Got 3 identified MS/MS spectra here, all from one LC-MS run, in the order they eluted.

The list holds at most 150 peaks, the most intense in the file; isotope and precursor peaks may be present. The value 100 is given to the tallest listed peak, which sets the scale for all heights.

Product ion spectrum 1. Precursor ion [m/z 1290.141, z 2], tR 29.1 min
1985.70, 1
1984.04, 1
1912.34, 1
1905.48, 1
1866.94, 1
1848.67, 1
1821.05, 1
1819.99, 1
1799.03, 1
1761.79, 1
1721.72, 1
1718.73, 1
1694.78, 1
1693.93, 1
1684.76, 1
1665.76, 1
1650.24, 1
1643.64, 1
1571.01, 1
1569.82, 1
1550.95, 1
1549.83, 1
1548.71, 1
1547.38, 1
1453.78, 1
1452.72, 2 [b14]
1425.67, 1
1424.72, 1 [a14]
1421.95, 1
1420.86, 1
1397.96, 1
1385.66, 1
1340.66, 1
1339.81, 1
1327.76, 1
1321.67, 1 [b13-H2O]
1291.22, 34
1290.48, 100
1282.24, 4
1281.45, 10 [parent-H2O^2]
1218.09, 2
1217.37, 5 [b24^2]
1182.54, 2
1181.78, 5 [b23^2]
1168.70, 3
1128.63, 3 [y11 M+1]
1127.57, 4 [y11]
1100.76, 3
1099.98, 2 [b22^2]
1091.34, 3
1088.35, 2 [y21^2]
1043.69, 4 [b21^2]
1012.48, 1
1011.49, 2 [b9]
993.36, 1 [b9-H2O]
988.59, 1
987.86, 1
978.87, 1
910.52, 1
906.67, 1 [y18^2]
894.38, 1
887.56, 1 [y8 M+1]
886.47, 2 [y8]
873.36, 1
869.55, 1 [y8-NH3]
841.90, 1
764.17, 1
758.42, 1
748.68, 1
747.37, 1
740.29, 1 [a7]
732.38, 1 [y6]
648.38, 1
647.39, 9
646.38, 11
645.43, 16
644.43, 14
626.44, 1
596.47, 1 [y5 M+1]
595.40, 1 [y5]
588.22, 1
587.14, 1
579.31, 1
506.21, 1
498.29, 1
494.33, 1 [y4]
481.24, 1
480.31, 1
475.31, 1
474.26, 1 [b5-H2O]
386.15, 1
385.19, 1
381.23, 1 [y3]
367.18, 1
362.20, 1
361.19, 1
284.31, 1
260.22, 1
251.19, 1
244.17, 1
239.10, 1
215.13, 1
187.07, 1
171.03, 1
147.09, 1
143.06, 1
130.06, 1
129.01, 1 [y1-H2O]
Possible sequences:
* TSSESIYSRPGSSIPGSPGHTIYAK | 0.99
Mods: none
Formula: C112H175N31O39
Observed mass: 2578.267 Da

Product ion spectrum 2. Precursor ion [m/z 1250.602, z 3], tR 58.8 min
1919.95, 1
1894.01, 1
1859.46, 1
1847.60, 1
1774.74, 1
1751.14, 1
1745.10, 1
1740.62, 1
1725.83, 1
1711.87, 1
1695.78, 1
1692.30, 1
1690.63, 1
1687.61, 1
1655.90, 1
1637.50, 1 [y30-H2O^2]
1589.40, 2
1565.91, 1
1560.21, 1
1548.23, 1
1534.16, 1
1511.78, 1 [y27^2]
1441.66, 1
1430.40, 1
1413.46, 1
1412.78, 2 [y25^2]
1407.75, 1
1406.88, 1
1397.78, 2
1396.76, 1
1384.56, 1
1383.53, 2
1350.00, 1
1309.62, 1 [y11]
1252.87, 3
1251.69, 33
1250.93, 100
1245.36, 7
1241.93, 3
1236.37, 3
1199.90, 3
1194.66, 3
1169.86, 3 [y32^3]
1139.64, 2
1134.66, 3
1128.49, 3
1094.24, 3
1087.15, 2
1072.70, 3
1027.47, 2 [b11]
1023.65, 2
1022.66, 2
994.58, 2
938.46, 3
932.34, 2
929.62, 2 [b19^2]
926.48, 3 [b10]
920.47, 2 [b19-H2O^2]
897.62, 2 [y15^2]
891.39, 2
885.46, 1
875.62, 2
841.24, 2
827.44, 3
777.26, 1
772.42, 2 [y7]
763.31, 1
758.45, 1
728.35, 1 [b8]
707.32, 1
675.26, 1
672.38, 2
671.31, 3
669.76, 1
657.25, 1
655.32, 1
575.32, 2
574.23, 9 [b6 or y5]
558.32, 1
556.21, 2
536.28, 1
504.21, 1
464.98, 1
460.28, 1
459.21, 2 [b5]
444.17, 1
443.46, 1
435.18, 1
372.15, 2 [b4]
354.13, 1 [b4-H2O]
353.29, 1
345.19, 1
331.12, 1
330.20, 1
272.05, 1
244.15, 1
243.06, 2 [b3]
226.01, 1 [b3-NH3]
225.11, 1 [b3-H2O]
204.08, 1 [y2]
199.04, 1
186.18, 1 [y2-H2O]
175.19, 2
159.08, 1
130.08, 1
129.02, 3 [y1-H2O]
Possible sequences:
* GGKESDPGVVTQDVNTTTAVLQNENEYMTPVRDGK | 0.90
Mods: none
Formula: C156H253N45O60S
Observed mass: 3748.784 Da

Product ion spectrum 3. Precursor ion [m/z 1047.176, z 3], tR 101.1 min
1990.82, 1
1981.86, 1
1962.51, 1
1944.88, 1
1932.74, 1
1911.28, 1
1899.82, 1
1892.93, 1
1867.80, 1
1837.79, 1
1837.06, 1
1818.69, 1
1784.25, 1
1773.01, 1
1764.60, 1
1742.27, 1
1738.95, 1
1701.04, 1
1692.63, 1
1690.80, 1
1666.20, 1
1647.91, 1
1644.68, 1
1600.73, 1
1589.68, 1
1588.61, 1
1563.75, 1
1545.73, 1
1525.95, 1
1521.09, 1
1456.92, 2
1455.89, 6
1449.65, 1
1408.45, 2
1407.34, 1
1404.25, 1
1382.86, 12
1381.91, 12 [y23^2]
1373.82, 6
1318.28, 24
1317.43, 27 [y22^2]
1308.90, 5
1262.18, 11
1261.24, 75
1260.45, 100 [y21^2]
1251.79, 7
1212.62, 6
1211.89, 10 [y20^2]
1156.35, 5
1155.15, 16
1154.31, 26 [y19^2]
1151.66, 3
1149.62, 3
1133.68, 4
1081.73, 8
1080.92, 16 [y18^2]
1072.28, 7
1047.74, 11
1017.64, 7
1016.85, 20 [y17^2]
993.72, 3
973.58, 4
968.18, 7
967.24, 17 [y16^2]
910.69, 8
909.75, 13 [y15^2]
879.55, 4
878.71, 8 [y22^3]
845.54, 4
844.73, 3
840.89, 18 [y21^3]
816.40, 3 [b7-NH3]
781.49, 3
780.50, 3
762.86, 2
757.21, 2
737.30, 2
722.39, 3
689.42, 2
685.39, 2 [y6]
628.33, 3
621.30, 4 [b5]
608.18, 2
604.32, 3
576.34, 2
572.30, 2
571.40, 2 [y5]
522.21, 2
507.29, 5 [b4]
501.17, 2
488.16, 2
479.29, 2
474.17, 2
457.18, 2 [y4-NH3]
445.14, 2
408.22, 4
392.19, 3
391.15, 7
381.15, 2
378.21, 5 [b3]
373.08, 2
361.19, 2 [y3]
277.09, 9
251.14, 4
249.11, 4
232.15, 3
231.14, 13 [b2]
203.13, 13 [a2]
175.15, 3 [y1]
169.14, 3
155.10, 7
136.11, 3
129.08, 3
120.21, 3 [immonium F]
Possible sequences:
* VMFENPDFQVDEESEEFRLLNPLVSR | 0.99
Mods: none
Formula: C139H211N35O46S
Observed mass: 3138.506 Da

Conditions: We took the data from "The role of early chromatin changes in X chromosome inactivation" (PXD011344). The sample analysed here came from Mus musculus. The digest was prepared with trypsin. Precursors were fragmented using HCD; instrument: Orbitrap Fusion. MS2 resolution: low (0.5 m/z tolerance).